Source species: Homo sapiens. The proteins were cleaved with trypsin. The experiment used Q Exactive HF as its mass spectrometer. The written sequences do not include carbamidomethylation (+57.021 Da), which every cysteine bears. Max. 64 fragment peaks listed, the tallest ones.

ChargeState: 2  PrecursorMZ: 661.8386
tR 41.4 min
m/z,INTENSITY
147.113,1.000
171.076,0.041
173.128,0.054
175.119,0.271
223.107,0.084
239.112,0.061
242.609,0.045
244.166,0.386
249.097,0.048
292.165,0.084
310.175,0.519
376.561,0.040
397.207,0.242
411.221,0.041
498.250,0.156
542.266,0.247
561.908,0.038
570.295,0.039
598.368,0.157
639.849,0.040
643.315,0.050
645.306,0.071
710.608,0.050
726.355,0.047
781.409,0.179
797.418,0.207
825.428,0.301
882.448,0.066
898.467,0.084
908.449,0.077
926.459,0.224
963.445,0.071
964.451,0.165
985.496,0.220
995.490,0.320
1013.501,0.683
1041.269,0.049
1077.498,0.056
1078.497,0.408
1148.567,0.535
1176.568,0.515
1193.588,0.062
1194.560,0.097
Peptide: AGQERPSVTSYK - 0.99
Modified residues: none | Molecular formula: C56H91N17O20 | Error: +0.0 ppm | Share of listed intensity explained: 65% | Bonds covered: 6 of 11 | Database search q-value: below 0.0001 | Protein: Anaphase-promoting complex subunit 7 (ANAPC7, Q9UJX3) | Position in protein: 148-159 | Order not shown by the fragments: A1-R5, P6-S7
Ion assignments:
147.11: y1
239.11: b3-H2O
292.17: y2-H2O
310.18: y2
397.21: y3
498.25: y4
542.27: b5
726.36: b7
781.41: y7
825.43: b8
898.47: a9
908.45: b9-H2O
926.46: b9
995.49: b10-H2O
1013.50: b10
1148.57: a11
1176.57: b11